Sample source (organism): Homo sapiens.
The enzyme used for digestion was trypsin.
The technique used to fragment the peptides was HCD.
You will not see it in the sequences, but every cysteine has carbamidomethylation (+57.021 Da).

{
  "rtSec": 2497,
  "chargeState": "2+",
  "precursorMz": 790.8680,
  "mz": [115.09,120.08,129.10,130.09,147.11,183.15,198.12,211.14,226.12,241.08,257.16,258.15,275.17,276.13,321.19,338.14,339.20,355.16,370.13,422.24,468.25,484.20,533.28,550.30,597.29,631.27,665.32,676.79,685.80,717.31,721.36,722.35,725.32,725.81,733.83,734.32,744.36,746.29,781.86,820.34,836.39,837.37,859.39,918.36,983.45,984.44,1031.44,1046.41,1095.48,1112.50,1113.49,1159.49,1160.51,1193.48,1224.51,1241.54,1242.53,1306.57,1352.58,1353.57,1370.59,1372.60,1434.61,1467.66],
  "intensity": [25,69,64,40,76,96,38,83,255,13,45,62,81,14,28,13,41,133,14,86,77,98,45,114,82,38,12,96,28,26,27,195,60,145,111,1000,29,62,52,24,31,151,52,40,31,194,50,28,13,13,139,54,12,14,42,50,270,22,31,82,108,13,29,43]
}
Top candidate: IPQEEFDGN[Deamidated]QFQK - 0.50 or LPQEEFDGN[Deamidated]QFQK - 0.50
What each peak is for the first candidate: imm. F at 120.08 | y1-H2O+ at 129.10 | y1-NH3+ at 130.09 | y1+ at 147.11 | a2+ at 183.15 | int. PQ-CO at 198.12 | b2+ at 211.14 | int. PQ at 226.12 | y2-H2O+ at 257.16 | y2-NH3+ at 258.15 | y2+ at 275.17 | int. QF at 276.13 | b3-H2O+ at 321.19 | b3+ at 339.20 | int. PQE at 355.16 | y3+ at 422.24 | b4+ at 468.25 | y8-NH3++ at 484.20 | y4-NH3+ at 533.28 | y4+ at 550.30 | b5+ at 597.29 | y5+ at 665.32 | y11-H2O++ at 676.79 | y11++ at 685.80 | y6+ at 722.35 | y12-H2O++ at 725.32 | y12-NH3++ at 725.81 | y12++ at 734.32 | b6+ at 744.36 | precursor-H2O++ at 781.86 | y7-NH3+ at 820.34 | y7+ at 837.37 | b7+ at 859.39 | y8+ at 984.44 | b9+ at 1031.44 | y9-H2O+ at 1095.48 | y9+ at 1113.49 | b10+ at 1159.49 | y10-H2O+ at 1224.51 | y10+ at 1242.53 | b11+ at 1306.57 | y11-H2O+ at 1352.58 | y11-NH3+ at 1353.57 | y11+ at 1370.59 | b12+ at 1434.61 | y12+ at 1467.66